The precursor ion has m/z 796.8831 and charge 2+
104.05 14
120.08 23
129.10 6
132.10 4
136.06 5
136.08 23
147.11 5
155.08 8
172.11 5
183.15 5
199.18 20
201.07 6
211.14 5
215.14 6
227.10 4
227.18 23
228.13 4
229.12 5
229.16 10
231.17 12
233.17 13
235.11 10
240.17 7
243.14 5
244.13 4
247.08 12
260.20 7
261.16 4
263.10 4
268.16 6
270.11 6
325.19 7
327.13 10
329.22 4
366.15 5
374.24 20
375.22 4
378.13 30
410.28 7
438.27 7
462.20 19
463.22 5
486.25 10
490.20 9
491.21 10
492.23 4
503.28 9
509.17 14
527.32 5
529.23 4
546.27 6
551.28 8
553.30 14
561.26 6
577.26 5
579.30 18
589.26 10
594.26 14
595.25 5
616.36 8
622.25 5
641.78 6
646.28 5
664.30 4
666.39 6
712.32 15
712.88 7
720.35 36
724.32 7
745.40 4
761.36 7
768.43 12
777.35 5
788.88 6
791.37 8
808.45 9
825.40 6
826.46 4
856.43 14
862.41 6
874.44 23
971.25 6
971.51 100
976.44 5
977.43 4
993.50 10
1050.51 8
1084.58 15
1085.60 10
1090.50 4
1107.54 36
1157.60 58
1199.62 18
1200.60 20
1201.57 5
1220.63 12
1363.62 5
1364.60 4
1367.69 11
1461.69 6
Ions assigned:
- imm. M, 104.05
- imm. F, 120.08
- y1-H2O, 129.10
- y1, 147.11
- b2, 247.08
- y2, 260.20
- a3, 366.15
- y3, 375.22
- y8(2+), 486.25
- int N[+0.9840]FDL, 491.21
- y4, 503.28
- b4, 509.17
- a5, 594.26
- y5, 616.36
- b5, 622.25
- int PEELQD, 712.32
- y6, 745.40
- y7-H2O, 856.43
- y7, 874.44
- y8, 971.51
- y9, 1084.58
- y10, 1199.62
- y12, 1461.69
Sequence: MN[+0.9840]FDLPEELQDIK (confidence 0.99)
Modifications: deamidation on N2
Theoretical neutral mass: 1591.7440 Da
Error: +4.8 ppm
Matched intensity: 31%
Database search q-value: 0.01
Order not shown by the fragments: none

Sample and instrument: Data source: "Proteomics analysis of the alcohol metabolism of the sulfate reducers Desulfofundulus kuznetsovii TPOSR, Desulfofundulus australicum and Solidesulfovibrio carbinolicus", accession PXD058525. Experimental condition: organism: Desulfofundulus kuznetsovii; strain: TPOSR; material: cells; genotype: wild type; treatment: electron donor: lactate (control); dose: 20 mM; time: mid-exponential phase; setting: 55 °C. Digest: trypsin. Data were collected with HCD fragmentation on Orbitrap Exploris 480.